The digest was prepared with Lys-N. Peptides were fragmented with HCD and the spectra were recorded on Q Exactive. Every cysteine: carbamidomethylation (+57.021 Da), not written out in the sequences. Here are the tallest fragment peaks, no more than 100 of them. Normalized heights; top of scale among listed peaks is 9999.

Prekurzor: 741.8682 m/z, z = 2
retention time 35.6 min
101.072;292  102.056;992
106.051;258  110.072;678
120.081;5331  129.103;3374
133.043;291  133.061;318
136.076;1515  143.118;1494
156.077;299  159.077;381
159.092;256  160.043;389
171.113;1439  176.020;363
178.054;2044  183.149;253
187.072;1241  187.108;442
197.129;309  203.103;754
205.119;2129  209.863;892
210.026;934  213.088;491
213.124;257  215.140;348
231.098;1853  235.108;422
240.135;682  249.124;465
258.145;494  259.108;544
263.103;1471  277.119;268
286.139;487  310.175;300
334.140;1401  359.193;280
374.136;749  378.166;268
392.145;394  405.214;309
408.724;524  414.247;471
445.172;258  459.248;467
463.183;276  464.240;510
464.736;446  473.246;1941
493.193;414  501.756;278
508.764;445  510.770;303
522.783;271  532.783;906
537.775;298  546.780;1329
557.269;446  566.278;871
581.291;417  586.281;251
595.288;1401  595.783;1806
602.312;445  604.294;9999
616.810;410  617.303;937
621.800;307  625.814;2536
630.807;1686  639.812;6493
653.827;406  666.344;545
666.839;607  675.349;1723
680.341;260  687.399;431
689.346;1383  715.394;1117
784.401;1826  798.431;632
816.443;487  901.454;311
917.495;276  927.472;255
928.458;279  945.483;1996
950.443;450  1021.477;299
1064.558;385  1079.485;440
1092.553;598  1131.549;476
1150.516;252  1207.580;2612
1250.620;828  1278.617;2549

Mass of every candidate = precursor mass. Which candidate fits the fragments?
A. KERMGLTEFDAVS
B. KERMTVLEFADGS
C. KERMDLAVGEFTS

A, that is, KERMGLTEFDAVS.

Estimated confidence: confident
Labelled peaks:
102.056	Imm-E
106.051	y1
120.081	Imm-F
143.118	int. GL-CO
159.077	int. DA-CO
171.113	int. GL
187.072	int. DA
187.108	y2-H2O
197.129	int. LT-H2O
203.103	int. TE-CO
205.119	y2
213.088	int. TE-H2O
215.140	int. LT
231.098	int. TE
235.108	int. FD-CO
240.135	b2-H2O
249.124	int. EF-CO
258.145	b2
259.108	int. EF-H2O
263.103	int. FD
277.119	int. EF
286.139	int. DAV
334.140	int. FDA
374.136	int. EFD-H2O
378.166	int. TEF
392.145	int. EFD
408.724	b7^2
414.247	b3
463.183	int. EFDA
464.240	b8-H2O^2
464.736	b8-NH3^2
473.246	b8^2
493.193	int. TEFD
537.775	b9-H2O^2
546.780	b9^2
595.288	b10-H2O^2
595.783	b10-NH3^2
602.312	b5
604.294	b10^2
630.807	b11-H2O^2
639.812	b11^2
680.341	b12-H2O^2
687.399	a6
689.346	b12^2
715.394	b6
798.431	b7-H2O
816.443	b7
917.495	a8
927.472	b8-H2O
928.458	b8-NH3
945.483	b8
1064.558	a9
1092.553	b9
1207.580	b10
1250.620	a11
1278.617	b11